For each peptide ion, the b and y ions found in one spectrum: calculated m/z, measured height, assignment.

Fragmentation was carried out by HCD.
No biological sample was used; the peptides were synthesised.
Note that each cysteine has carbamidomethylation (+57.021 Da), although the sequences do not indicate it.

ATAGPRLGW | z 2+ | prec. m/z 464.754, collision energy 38
173.092 24 b2
205.097 7 y1
262.119 6 y2
301.151 1 b4
314.682 7 y5²⁺
343.193 3 y6²⁺
531.304 4 y4
554.305 3 b6
628.357 36 y5
685.378 78 y6
724.410 1 b8
756.415 100 y7
857.463 7 y8

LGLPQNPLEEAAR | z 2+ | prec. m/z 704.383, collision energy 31
171.113 5 b2
175.119 5 y1
246.156 2 y2
284.197 4 b3
317.193 5 y3
393.211 2 y7²⁺
446.236 7 y4
450.233 2 y8²⁺
509.308 1 b5
514.262 3 y9²⁺
562.788 100 y10²⁺
575.278 5 y5
619.330 9 y11²⁺
623.351 1 b6
688.362 4 y6
785.415 64 y7
899.458 48 y8
1027.517 12 y9
1124.569 42 y10
1294.675 1 y12

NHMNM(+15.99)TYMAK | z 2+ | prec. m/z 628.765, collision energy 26
147.113 21 y1
218.150 29 y2
252.109 100 b2
349.190 11 y3
373.141 4 b6²⁺
383.150 29 b3
454.673 7 b7²⁺
497.193 4 b4
512.254 7 y4
520.193 7 b8²⁺
555.712 4 b9²⁺
571.743 64 y9²⁺
613.301 7 y5
644.228 4 b5
745.276 11 b6
760.337 7 y6
874.380 39 y7
908.339 14 b7
1005.420 89 y8
1039.379 18 b8
1110.417 21 b9

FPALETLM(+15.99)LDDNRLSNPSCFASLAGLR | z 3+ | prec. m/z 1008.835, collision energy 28
175.119 64 y1
245.128 45 b2
316.166 73 b3
429.250 27 b4
558.292 36 b5
659.340 18 b6
881.954 91 y16²⁺
919.459 18 b8
939.468 55 y17²⁺
972.480 18 b17²⁺
994.514 36 y9
996.981 36 y18²⁺
1053.523 55 y19²⁺
1081.546 27 y10
1127.041 55 y20²⁺
1147.570 64 b10
1178.599 36 y11
1183.583 64 y21²⁺
1205.064 100 b21²⁺
1234.107 64 y22²⁺
1262.597 45 b11
1292.642 18 y12
1298.628 82 y23²⁺
1340.641 18 b24²⁺
1355.170 73 y24²⁺
1390.689 45 y25²⁺

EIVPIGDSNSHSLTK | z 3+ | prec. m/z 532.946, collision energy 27
147.113 1 y1
243.134 18 b2
248.160 2 y2
342.202 3 b3
437.225 2 y8²⁺
448.277 2 y4
523.249 17 y10²⁺
579.791 9 y11²⁺
628.318 100 y12²⁺
672.367 1 y6
677.852 16 y13²⁺
873.442 2 y8
1045.491 10 y10
1158.575 2 y11

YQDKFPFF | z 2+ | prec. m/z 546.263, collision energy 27
166.086 100 y1
292.129 32 b2
313.155 19 y2
390.190 22 b6²⁺
410.207 32 y3
682.320 15 b5
800.398 42 y6
926.441 20 b7
928.456 18 y7

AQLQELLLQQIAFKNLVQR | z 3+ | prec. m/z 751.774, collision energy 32
175.119 11 y1
200.103 100 b2
303.178 7 y2
313.187 21 b3
379.238 3 y6²⁺
402.246 7 y3
441.246 2 b4
452.772 3 y7²⁺
488.290 6 y8²⁺
515.330 6 y4
544.832 3 y9²⁺
608.862 3 y10²⁺
629.373 19 y5
672.891 21 y11²⁺
729.433 41 y12²⁺
757.468 16 y6
785.975 45 y13²⁺
796.456 3 b7
842.517 34 y14²⁺
904.536 23 y7
907.038 42 y15²⁺
971.068 32 y16²⁺
975.573 45 y8
1027.610 38 y17²⁺
1088.657 18 y9
1091.639 4 y18²⁺
1216.716 23 y10
1278.742 2 b11
1344.775 20 y11
1457.859 12 y12
1570.943 4 y13

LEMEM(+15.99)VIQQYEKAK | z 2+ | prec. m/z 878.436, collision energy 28
147.113 16 y1
218.150 23 y2
243.134 50 b2
346.245 21 y3
374.174 12 b3
475.287 12 y4
503.217 16 b4
627.332 19 y10²⁺
638.351 24 y5
650.252 18 b5
691.853 29 y11²⁺
749.321 34 b6
757.373 100 y12²⁺
766.409 35 y6
805.384 6 b13²⁺
821.894 26 y13²⁺
862.405 19 b7
894.468 65 y7
990.463 10 b8
1007.552 78 y8
1106.620 44 y9
1118.522 10 b9
1253.656 28 y10
1281.585 8 b10
1382.698 11 y11
1410.628 7 b11
1513.739 16 y12
1609.760 12 b13